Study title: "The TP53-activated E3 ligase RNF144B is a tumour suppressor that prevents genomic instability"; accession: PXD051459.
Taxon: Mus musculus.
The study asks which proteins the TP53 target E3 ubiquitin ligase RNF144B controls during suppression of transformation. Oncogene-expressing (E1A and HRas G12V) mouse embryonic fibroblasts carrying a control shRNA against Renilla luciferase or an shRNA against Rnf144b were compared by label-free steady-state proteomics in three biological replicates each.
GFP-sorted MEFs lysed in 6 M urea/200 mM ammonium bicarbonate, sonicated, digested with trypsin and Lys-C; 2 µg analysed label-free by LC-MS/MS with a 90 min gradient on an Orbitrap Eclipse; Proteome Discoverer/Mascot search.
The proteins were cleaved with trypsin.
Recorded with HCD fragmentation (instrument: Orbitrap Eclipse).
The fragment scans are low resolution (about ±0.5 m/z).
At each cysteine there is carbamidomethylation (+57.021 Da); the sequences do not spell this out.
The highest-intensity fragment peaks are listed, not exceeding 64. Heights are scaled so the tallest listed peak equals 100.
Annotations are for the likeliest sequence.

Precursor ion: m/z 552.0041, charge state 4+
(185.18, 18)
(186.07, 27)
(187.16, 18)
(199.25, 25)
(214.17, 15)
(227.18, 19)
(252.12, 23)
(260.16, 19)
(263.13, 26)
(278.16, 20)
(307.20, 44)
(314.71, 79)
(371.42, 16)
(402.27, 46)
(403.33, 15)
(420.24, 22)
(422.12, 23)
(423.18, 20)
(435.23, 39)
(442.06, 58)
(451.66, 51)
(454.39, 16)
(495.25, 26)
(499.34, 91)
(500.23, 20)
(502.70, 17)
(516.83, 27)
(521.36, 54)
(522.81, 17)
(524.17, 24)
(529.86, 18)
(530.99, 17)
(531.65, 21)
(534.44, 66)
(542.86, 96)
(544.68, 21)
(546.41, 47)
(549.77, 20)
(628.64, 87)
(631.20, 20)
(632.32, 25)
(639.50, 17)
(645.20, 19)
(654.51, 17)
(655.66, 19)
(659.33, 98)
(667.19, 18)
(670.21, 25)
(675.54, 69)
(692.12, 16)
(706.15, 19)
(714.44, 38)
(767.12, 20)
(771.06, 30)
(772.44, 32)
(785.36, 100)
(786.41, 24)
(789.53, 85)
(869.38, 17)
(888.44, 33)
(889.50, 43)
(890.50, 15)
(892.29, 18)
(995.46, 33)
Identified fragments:
m/z 402.27: y3 +VQR
m/z 314.71: y5 2+ +PE
m/z 252.12: b2 +NH
m/z 422.12: b4 +AV
m/z 521.36: b5 +V
m/z 675.54: b12 2+
m/z 789.53: b14 2+ +ID
m/z 628.64: y5 or y16 3+
m/z 403.33: y3 isotope
Best match: NHAVVCQGCHN[+0.9840]AIDPEVQR, leaning or N[+0.9840]HAVVCQGCHNAIDPEVQR, doubtful or NHAVVCQ[+0.9840]GCHNAIDPEVQR, doubtful
Source protein: Testin (Tes, P47226)
Position in protein: 358-376
Protein's organism: Mus musculus
Observed mass: 2203.987 Da